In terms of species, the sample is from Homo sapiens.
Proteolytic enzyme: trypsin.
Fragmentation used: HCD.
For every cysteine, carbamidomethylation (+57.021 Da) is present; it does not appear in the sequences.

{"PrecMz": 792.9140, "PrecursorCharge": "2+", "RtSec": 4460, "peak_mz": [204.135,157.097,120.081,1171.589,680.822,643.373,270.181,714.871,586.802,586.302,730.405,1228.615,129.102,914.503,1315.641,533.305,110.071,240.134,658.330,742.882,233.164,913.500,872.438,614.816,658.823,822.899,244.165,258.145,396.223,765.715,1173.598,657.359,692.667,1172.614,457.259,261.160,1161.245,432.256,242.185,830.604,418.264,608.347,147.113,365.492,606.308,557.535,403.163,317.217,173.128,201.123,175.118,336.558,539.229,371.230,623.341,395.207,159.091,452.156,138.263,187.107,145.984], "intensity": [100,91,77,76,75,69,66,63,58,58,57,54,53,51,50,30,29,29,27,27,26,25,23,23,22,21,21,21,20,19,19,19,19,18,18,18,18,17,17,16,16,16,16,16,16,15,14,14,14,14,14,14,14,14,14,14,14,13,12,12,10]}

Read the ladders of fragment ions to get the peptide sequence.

Precursor record: m/z 792.9140 | charge 2+ | neutral mass 1583.813 Da.

y series (read from the C-terminus; start 19.018, water plus a proton):
y1 147.113: +128.095 = K
y2 204.135: +57.022 = G
y3 317.217: +113.082 = L/I
y4 418.264: +101.047 = T
y6 643.373: +225.109 = a gap, perhaps P + Q
y7 730.405: +87.032 = S
y? 1171.589: +441.184 = a gap, left open
y? 1228.615: +57.026 = G
y? 1315.641: +87.026 = S
Beyond the last y ion, up to the whole peptide (MH+): 269.18 = a gap, perhaps L/I + R

b series read N-terminus first; origin at a proton (1.007):
b? 157.097: +156.090 = a gap, perhaps R, or G + V
b? 270.181: +113.084 = L/I

What the steps support is (156.090 Da)LSG(441.184 Da)S(225.109 Da)TLGK; they leave the rest open. Each L may be isoleucine.

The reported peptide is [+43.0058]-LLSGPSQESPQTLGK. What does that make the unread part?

156.090 Da is [+43.0058]-L, whose residues add up to 156.090.
441.184 Da is PSQE, whose residues add up to 441.186.
225.109 Da is PQ, whose residues add up to 225.111.
The whole peptide comes to 1583.816 Da, against 1583.813 measured.

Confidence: 99%
Matched peaks: 204.135 y(2), 157.097 b(1), 1171.589 y(11), 643.373 y(6), 270.181 b(2), 714.871 y(14)++, 586.802 y(11)++ isotope, 586.302 y(11)++, 730.405 y(7), 1228.615 y(12), 129.102 a(1), 1315.641 y(13), 240.134 int LSG-H2O, 658.330 y(13)++, 614.816 y(12)++, 258.145 int LSG, 396.223 b(4)-H2O, 242.185 a(2), 418.264 y(4), 147.113 y(1), 606.308 y(12)-NH3++, 317.217 y(3), 173.128 int LS-CO, 201.123 int LS, 187.107 y(2)-NH3